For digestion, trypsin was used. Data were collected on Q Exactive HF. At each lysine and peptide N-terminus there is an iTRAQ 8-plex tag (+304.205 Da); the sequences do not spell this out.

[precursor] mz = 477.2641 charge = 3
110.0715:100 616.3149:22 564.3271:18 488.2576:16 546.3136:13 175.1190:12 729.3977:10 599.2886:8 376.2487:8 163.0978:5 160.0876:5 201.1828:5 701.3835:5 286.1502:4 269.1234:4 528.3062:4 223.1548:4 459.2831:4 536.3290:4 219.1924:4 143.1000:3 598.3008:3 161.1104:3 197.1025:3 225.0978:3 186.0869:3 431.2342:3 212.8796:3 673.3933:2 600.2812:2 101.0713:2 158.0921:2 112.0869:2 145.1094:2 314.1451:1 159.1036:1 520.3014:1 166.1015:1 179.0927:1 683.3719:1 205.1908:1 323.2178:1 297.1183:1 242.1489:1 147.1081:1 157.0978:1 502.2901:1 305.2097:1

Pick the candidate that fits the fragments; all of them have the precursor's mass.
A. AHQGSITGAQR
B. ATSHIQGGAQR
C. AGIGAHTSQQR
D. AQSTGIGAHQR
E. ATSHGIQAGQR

Candidate B.

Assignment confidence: confident
Identified fragments: imm H 110.0715; y6 616.3149; b3 564.3271; y5 488.2576; b3-H2O 546.3136; y1 175.1190; y7 729.3977; y6-NH3 599.2886; b1 376.2487; b4 701.3835; y2-NH3 286.1502; b2-H2O 459.2831; a3 536.3290; int SH-CO 197.1025; int SH 225.0978; int QG 186.0869; y4 431.2342; a4 673.3933; imm Q 101.0713; y1-NH3 158.0921; imm R-NH3 112.0869; int QGGA 314.1451; b4-H2O 683.3719; int IQ 242.1489; tag ion 305.2097